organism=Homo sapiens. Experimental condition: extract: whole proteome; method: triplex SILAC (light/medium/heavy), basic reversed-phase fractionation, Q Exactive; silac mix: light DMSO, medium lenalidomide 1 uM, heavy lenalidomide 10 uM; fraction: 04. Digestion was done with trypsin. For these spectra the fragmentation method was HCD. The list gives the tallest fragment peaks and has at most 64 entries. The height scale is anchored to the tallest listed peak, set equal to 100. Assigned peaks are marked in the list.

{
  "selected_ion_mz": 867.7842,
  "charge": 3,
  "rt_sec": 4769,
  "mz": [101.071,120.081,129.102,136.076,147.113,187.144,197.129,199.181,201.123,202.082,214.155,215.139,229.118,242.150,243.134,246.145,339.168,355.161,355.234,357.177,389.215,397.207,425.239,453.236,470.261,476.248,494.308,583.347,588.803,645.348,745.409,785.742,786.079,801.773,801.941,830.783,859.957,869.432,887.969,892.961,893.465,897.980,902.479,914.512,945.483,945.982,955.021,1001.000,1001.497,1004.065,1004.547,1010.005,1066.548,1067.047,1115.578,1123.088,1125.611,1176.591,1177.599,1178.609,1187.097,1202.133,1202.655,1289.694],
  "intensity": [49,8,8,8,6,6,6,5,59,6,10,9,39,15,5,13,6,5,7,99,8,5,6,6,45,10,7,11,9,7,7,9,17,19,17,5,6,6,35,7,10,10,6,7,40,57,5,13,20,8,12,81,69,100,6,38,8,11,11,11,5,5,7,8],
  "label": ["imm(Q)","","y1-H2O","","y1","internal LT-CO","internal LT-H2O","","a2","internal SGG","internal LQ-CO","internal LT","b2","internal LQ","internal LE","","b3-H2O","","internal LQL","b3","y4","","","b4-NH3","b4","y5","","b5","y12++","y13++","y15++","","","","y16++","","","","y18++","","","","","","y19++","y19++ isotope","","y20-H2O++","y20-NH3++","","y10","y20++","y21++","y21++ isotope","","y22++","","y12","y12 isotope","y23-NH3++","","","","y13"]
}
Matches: {"DLQLLEDGDLTVIGDRGTTLSGGQK": "99%"}
Mods: none
Chemical formula: C109H185N31O42
Mass error: +0.5 ppm
Bonds covered: 14 of 24
Protein: ATP-binding cassette sub-family C member 4 (ABCC4, O15439)
Protein positions: 516-540
Observed mass: 2600.331 Da
Stretches of unproven order: D1-L2, G8-D9, T11-V12, G14-D15, R16-L20, G22-Q24